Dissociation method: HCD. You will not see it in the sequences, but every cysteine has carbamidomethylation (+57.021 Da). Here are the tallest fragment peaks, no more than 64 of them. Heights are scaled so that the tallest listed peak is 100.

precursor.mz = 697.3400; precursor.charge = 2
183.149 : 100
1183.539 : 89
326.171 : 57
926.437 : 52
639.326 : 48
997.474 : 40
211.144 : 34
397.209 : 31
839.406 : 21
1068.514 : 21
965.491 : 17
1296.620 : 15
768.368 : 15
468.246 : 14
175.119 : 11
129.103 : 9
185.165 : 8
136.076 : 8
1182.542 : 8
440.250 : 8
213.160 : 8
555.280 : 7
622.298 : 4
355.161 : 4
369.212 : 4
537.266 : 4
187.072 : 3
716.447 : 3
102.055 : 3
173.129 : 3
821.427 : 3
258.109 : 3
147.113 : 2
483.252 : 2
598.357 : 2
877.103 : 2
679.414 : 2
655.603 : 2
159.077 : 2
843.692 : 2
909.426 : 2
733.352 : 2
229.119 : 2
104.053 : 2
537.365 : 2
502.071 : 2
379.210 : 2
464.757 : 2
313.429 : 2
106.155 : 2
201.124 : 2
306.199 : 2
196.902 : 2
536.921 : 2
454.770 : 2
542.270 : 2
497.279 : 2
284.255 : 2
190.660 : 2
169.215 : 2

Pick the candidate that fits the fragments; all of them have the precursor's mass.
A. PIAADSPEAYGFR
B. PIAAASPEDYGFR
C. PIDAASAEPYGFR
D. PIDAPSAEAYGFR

Candidate C.

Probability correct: 0.99
Fragment annotation: 102.055 = immonium E; 136.076 = immonium Y; 159.077 = AS internal; 175.119 = y1; 183.149 = a2; 187.072 = DA internal; 201.124 = ID-CO internal; 211.144 = b2; 229.119 = ID internal; 258.109 = DAA internal; 326.171 = b3; 369.212 = a4; 379.210 = y3; 397.209 = b4; 440.250 = a5; 468.246 = b5; 537.266 = b6-H2O; 542.270 = y4; 555.280 = b6; 622.298 = y5-NH3; 639.326 = y5; 768.368 = y6; 839.406 = y7; 926.437 = y8; 997.474 = y9; 1068.514 = y10; 1183.539 = y11; 1296.620 = y12